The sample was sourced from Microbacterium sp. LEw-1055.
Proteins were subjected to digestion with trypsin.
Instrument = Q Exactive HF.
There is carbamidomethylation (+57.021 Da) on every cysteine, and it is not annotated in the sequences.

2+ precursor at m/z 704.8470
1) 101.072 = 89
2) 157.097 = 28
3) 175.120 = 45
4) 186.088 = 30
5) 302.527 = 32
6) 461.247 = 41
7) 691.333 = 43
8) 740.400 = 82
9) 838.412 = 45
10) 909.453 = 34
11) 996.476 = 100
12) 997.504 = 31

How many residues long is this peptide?
14 residues.

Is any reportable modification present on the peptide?
Yes - deamidation on Q9.

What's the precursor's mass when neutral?
The neutral mass is 1407.679 Da, from (m/z − 1.00728) × 2.

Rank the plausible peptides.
{"VGQQSAFTQ[+0.9840]GSAAR": "secure, 98%"}

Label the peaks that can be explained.
996.476 y10; 101.072 imm Q; 838.412 y8; 175.120 y1; 691.333 y7; 461.247 y5; 909.453 y9; 186.088 internal GQ; 157.097 b2

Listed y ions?
y1, y5, y7, y8, y9 and y10.

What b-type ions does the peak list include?
b2.

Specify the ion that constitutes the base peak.
The peak at m/z 996.476 comes from y10, that is, the last 10 residues (SAFTQGSAAR), charge 1+.